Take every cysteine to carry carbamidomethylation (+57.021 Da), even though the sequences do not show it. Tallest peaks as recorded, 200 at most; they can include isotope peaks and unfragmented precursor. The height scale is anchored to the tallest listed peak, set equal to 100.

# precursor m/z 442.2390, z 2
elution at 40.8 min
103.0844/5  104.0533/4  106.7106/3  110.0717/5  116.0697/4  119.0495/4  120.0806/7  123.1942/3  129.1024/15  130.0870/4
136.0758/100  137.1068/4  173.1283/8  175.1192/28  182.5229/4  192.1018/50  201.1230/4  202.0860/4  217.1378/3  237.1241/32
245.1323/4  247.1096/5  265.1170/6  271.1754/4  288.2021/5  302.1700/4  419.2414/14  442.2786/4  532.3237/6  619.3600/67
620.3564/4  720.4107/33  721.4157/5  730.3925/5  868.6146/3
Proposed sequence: YTSLMLR (confidence 0.99)
Mods: none
Monoisotopic mass: 882.4633 Da
Mass error: +0.1 ppm
Explained intensity: 72%
Bonds covered: 6 of 6
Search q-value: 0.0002
Protein: WD repeat-containing protein 1 (WDR1, O75083)
Residues: 390-396
Organism: Homo sapiens
Observed mass: 882.463 Da
Residues whose order the peaks leave open: none
Interpreted peaks: y1 at 175.1192, y2 at 288.2021, y3 at 419.2414, y4 at 532.3237, y5 at 619.3600, y6 at 720.4107, b2 at 265.1170, y2-NH3 at 271.1754, b2-H2O at 247.1096, a2 at 237.1241, internal SL-CO at 173.1283, internal SL at 201.1230, internal LM-CO at 217.1378, internal LM at 245.1323, internal TSL at 302.1700, immonium M at 104.0533, immonium Y at 136.0758, y6 isotope at 721.4157

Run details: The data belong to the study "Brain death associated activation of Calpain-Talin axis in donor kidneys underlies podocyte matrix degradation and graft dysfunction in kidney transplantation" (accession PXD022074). Sample origin: Homo sapiens. Sample conditions: run type: fraction series; material: kidney cortex biopsy, pooled; fraction: gel slice 04. Proteins were subjected to digestion with trypsin. Which instrument? Q Exactive HF.